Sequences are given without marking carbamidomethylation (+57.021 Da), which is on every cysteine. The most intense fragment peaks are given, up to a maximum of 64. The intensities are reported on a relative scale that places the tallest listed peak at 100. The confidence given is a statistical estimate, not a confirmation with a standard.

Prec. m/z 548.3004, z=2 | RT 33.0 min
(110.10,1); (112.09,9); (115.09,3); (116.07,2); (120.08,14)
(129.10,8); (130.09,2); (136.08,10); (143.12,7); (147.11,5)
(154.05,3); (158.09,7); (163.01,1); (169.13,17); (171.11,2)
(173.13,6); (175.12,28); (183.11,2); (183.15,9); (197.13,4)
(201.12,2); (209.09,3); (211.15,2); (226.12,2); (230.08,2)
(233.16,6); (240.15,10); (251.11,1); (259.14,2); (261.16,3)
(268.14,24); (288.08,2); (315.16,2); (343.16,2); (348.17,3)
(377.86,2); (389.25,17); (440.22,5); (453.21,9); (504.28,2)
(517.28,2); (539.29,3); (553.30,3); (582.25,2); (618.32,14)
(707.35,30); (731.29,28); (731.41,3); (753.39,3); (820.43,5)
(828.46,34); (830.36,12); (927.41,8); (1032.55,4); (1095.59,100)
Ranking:
1. (pyro)-QRPINDLTR (high)
Mods: cyclisation to pyroglutamate on the N-terminus; Monoisotopic mass: 1094.5833 Da; Precursor mass error: +2.7 ppm; Intensity explained: 61%; Cleavages seen: 7 of 8; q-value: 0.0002; Observed mass: 1094.586 Da; Residues the ladder does not order: Q1-R2
Marked peaks: immonium R-NH3 = 112.09, y1-NH3 = 158.09, y1 = 175.12, a2 = 240.15, b2-NH3 = 251.11, y2-NH3 = 259.14, b2 = 268.14, int IND = 343.16, b3-NH3 = 348.17, y3 = 389.25, int PIND = 440.22, y4 = 504.28, parent-H2O^2 = 539.29, int PINDL = 553.30, y5 = 618.32, b6 = 707.35, y6 = 731.41, b7 = 820.43, y7 = 828.46, parent = 1095.59

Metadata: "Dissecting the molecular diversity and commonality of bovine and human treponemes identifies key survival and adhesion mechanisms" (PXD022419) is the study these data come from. Sample details: organism: Treponema pedis; material: cell pellet. Digest: trypsin. The experiment used Q Exactive as its mass spectrometer.